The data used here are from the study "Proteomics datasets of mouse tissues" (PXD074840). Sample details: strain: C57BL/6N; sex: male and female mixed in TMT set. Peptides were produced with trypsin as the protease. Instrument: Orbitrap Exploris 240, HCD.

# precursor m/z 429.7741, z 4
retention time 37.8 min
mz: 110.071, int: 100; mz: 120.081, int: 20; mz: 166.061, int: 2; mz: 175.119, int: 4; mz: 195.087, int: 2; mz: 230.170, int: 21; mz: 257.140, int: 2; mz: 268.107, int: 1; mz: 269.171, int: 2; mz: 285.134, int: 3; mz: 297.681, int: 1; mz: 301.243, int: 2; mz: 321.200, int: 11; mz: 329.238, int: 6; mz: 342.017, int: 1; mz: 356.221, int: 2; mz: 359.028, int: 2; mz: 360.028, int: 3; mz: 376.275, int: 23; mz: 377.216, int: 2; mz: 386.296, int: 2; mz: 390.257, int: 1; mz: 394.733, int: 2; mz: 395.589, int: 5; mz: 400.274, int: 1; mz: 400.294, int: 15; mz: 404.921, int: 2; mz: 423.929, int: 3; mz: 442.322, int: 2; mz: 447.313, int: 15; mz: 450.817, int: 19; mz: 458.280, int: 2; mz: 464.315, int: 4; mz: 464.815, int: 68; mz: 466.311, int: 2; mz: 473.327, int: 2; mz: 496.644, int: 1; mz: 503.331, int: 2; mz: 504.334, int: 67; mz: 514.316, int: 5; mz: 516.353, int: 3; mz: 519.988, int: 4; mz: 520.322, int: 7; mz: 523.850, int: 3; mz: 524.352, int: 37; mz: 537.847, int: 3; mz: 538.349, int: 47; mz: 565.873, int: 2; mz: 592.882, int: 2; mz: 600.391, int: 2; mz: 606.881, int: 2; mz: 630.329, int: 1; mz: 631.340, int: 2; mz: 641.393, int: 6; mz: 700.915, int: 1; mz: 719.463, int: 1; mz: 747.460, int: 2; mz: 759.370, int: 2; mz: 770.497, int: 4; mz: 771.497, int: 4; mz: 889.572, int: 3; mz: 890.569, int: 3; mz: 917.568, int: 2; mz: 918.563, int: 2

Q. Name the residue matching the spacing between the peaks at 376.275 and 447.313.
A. It works out to 71.038, which fits alanine (A) (residue mass 71.037).

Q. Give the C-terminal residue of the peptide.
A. That is lysine (K).

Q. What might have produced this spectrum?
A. [TMT6plex]-VLK[TMT6plex]EFHGAK[TMT6plex]
P(correct): 0.99

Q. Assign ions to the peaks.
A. 110.071 (imm. H), 464.815 (b4(2+)), 504.334 (y3), 538.349 (b5(2+)), 376.275 (y1), 230.170 (intact tag), 120.081 (imm. F), 400.294 (b3(2+)), 447.313 (y2), 321.200 (y4(2+)), 329.238 (b1), 641.393 (y4), 285.134 (int(FH)), 423.929 (b7(3+)), 195.087 (int(HG)), 257.140 (int(FH-CO)), 404.921 (b6(3+)), 301.243 (a1), 606.881 (b6(2+)), 394.733 (y5(2+)), 442.322 (b2), 600.391 (int(LK[TMT6plex]E)), 747.460 (int(LK[TMT6plex]EF))

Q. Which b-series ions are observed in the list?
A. b1, b2, b3, b4, b5, b6 and b7.

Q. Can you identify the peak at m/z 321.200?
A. At m/z 321.200: y4(2+), corresponding to the last 4 residues (HGAK), charge 2+.

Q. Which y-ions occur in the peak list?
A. y1, y2, y3, y4 and y5.

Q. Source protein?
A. Glutamine amidotransferase-like class 1 domain-containing protein 3, mitochondrial (Gatd3, Q9D172), residues 160 to 168.